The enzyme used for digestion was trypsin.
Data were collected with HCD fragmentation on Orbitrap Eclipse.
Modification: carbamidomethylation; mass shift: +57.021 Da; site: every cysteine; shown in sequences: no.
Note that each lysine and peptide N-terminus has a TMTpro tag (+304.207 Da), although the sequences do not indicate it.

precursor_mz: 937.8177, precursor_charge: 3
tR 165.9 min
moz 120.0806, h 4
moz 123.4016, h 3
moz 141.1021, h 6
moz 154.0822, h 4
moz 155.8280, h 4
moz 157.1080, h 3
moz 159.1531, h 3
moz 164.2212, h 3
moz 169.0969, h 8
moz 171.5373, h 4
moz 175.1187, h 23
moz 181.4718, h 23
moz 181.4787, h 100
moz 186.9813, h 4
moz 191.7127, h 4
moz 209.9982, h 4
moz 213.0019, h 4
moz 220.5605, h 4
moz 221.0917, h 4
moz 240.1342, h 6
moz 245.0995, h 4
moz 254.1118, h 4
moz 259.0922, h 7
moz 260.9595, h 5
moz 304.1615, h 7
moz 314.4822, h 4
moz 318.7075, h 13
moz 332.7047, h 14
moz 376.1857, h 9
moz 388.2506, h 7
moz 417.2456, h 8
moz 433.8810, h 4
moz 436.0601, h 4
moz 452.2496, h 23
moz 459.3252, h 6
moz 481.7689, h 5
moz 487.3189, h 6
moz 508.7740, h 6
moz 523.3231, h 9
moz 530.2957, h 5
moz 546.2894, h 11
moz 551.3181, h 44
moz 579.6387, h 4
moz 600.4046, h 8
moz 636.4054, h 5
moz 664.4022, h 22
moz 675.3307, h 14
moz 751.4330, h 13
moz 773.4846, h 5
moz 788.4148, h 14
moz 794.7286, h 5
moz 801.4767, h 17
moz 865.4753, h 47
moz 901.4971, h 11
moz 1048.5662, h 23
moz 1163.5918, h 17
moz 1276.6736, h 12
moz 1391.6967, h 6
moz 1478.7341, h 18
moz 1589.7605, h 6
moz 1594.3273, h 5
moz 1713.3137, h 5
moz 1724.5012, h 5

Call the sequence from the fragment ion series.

The 3+ precursor at m/z 937.8177 corresponds to a neutral mass of 2810.431 Da.

y ladder, read from the C-terminal end, beginning with water plus a proton (19.018):
y1 175.1187: +156.1009 = R
y2 304.1615: +129.0428 = E
y3 417.2456: +113.0841 = L/I
y4 546.2894: +129.0438 = E
y5 675.3307: +129.0413 = E
y6 788.4148: +113.0841 = L/I
y7 901.4971: +113.0823 = L/I
y8 1048.5662: +147.0691 = F
y9 1163.5918: +115.0256 = D
y10 1276.6736: +113.0818 = L/I
y11 1391.6967: +115.0231 = D
y12 1478.7341: +87.0374 = S
What remains between the final y ion and the whole peptide (MH+)? 1332.70 = an unassigned stretch

b ladder from the N-terminus, baseline proton = 1.007:
b1 452.2496: +451.2423 = M(+15.99) with the terminal +304.21
b2 551.3181: +99.0685 = V
b3 664.4022: +113.0841 = L/I
b4 751.4330: +87.0308 = S
b5 865.4753: +114.0423 = N

From b 865.4753, y 1478.7341 and the neutral mass: 468.24 = an unassigned stretch

From these steps alone: M(ox)VLSN{468.24}SDLDFLLEELER. L is written for L/I.

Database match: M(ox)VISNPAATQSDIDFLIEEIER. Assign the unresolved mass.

PAATQ accounts for the 468.24 gap (calc. 468.233).
Total: 2810.433 Da calculated, 2810.431 Da from the precursor.

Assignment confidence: 0.99
Fragment assignments:
imm. F 120.0806
internal PA-CO 141.1021
y(1)-H2O 157.1080
internal PA 169.0969
y(1) 175.1187
internal PAA 240.1342
internal EE 259.0922
y(2) 304.1615
internal IDF 376.1857
y(3) 417.2456
b(1) 452.2496
b(2)-CH4SO 487.3189
a(2) 523.3231
y(4) 546.2894
b(2) 551.3181
b(3)-CH4SO 600.4046
a(3) 636.4054
b(3) 664.4022
y(5) 675.3307
b(4) 751.4330
y(6) 788.4148
b(5)-CH4SO 801.4767
b(5) 865.4753
y(7) 901.4971
y(8) 1048.5662
y(9) 1163.5918
y(10) 1276.6736
y(11) 1391.6967
y(12) 1478.7341
y(13)-NH3 1589.7605